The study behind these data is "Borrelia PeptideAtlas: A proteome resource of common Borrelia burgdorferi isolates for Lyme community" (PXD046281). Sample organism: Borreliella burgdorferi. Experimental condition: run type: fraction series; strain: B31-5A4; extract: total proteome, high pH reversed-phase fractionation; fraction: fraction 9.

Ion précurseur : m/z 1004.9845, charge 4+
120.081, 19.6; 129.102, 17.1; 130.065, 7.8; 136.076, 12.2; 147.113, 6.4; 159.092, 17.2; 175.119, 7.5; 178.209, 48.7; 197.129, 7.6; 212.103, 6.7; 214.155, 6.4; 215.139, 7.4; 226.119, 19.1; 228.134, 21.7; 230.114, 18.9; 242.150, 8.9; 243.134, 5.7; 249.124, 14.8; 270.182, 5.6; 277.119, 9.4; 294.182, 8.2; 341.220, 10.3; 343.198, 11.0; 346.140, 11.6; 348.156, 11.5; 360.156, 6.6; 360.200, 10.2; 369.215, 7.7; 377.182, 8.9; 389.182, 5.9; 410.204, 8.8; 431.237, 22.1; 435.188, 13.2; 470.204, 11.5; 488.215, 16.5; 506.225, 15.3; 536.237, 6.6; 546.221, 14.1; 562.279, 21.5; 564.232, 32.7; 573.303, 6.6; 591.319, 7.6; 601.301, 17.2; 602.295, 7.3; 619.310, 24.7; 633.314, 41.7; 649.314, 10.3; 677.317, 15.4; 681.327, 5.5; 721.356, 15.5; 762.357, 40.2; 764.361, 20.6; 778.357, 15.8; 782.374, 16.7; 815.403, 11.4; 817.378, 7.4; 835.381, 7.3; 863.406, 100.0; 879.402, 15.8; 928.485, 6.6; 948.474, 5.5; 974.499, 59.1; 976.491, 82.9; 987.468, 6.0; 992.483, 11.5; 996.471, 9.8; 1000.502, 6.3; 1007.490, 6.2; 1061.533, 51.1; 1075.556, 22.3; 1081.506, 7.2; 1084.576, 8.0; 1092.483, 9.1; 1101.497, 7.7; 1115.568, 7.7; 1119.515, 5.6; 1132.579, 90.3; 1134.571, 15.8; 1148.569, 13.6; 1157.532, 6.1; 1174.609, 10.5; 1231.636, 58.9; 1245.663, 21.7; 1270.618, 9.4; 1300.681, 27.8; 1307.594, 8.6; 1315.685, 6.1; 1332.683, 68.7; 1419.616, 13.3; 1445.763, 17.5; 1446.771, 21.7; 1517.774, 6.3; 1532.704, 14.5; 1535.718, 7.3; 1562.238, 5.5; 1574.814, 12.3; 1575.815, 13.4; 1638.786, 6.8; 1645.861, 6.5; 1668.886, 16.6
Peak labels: {"y1+": 175.12, "y3+": 360.20, "y4+": 431.24, "y5+": 562.28, "y6+": 633.31, "y7+": 762.36, "y8+": 863.41, "y9+": 976.49, "y10+": 1075.56, "y11+": 1132.58, "y12+": 1245.66, "y15+": 1517.77, "b2+": 277.12, "b4+": 506.23, "b5+": 619.31, "b6+": 782.37, "b8+": 1007.49, "b19++": 1157.53, "b3-H2O+": 360.16, "b4-H2O+": 488.22, "b5-H2O+": 601.30, "b6-H2O+": 764.36, "b18-NH3++": 1092.48, "a2+": 249.12, "a5+": 591.32, "IT-H2O internal": 197.13, "TQ-H2O internal": 212.10, "QI-CO internal": 214.16, "IT internal": 215.14, "PQ internal": 226.12, "TQ internal": 230.11, "QI internal": 242.15, "EI internal": 243.13, "LGV internal": 270.18, "TQI internal": 343.20, "FTQ internal": 377.18, "YPQ internal": 389.18, "PQPS internal": 410.20, "imm F": 120.08, "imm Y": 136.08, "imm W": 159.09, "b5-H2O+ isotope": 602.30}
Matches:
* EFTQIYPQPSW(+15.99)VEHDPTEIWGSQLGVITEAMANAR (prob. 0.60)
* EFTQIYPQPSWVEHDPTEIW(+15.99)GSQLGVITEAMANAR (prob. 0.35)
The doubt is over which residue is modified.